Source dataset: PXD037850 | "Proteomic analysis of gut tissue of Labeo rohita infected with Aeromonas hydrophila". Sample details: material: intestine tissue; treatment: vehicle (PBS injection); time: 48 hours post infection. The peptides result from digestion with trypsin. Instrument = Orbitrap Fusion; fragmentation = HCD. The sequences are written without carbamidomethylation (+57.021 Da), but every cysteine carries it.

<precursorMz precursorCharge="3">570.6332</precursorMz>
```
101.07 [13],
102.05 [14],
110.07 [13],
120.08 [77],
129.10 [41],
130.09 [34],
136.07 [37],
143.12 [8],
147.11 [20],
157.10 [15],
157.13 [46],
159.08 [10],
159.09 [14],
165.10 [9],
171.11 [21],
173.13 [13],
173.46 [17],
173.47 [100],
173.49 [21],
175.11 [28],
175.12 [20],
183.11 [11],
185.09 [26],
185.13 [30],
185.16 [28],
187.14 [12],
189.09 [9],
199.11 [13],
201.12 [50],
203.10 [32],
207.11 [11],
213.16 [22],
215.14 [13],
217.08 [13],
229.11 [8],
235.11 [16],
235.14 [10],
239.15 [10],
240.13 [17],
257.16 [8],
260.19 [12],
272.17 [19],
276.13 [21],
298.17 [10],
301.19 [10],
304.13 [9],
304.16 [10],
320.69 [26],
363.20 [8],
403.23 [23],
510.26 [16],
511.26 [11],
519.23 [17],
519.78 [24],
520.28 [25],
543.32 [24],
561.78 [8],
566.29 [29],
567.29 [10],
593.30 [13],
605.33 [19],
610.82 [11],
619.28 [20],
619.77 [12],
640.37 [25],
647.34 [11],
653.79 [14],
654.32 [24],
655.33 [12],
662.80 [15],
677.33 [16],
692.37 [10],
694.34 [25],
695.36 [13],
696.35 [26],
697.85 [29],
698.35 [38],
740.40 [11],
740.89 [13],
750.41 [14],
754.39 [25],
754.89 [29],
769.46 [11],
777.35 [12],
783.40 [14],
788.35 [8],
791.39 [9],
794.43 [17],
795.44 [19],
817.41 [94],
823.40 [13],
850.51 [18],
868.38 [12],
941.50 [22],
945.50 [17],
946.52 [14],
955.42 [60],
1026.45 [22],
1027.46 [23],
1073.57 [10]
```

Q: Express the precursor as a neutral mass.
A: Take the m/z, subtract 1.00728, multiply what remains by 3, and you get 1708.878 Da.

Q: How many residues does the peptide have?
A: It contains 15 residues.

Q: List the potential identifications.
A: TTLSSFQKPDFSVPR
Match confidence: very high
Close rivals: none in contention

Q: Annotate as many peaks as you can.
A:
175.12 → y1
272.17 → y2
605.33 → y5
817.41 → y7
945.50 → y8
1073.57 → y9
610.82 → y10++
697.85 → y12++
754.39 → y13++
203.10 → b2
185.09 → b2-H2O
298.17 → b3-H2O
175.11 → a2
101.07 → imm(Q)
120.08 → imm(F)
698.35 → y12++ M+1
754.89 → y13++ M+1
Likely co-fragmented peptide: LASGDWFTSR (2+), giving b2 185.13, y4 510.26, b7 777.35, y8 955.42, y9 1026.45